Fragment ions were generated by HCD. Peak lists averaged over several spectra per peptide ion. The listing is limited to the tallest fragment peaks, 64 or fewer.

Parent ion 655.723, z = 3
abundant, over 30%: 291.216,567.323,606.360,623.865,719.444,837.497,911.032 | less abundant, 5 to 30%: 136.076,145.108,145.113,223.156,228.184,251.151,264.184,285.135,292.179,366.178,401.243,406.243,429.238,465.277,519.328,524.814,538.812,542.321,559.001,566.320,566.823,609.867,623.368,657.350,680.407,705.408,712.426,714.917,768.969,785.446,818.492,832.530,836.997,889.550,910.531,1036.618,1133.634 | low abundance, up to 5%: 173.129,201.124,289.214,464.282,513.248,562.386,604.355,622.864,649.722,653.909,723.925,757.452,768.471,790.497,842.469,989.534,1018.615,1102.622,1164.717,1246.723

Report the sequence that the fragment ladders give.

At charge 3+, a precursor m/z of 655.723 gives a neutral mass of 1964.147 Da.

y ladder as read from the C-terminus, with water plus a proton (19.018) as the base:
y1 291.216: +272.198 = K(+144.10)
y2 406.243: +115.027 = D
y3 519.328: +113.085 = L/I
y4 606.360: +87.032 = S
y5 719.444: +113.084 = L/I
y6 832.530: +113.086 = L/I
y7 889.550: +57.020 = G
y8 1036.618: +147.068 = F
Gap between the last y ion and the whole peptide (MH+): 928.54 = residues left unassigned

We read the b series from the N-terminus, starting from a proton (1.007):
b1 292.179: +291.172 = F with the terminal +144.10
b2 429.238: +137.059 = H
b3 542.321: +113.083 = L/I
b4 657.350: +115.029 = D
b ion 1133.634: +476.284 = residues left unassigned
b ion 1246.723: +113.089 = L/I

Given the precursor mass, the b ion at 657.350 and the y ion at 1036.618 break bonds that are 272.19 apart: K(+144.10)

With a calculated mass of 1964.146 Da, (+144.10)-FHLDK(+144.10)FGILSLDK(+144.10) is the matched peptide. Caveat: nothing in these steps tells L from I.

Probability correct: 99%
Fragment annotation:
145.108  cleaved tag
173.129  int(LS-CO)
201.124  int(LS)
223.156  int(HL-CO)
251.151  int(HL)
264.184  a1
291.216  y1
292.179  b1
366.178  int(HLD)
401.243  a2
406.243  y2
429.238  b2
465.277  b5(2+)
519.328  y3
538.812  b6(2+)
542.321  b3
567.323  b7(2+)
606.360  y4
623.865  b8(2+)
649.722  parent-H2O(3+)
657.350  b4
680.407  b9(2+)
712.426  y10(2+)
714.917  b10-H2O(2+)
719.444  y5
723.925  b10(2+)
768.969  y11(2+)
832.530  y6
837.497  y12(2+)
889.550  y7
1018.615  y8-H2O
1036.618  y8
1133.634  b7
1246.723  b8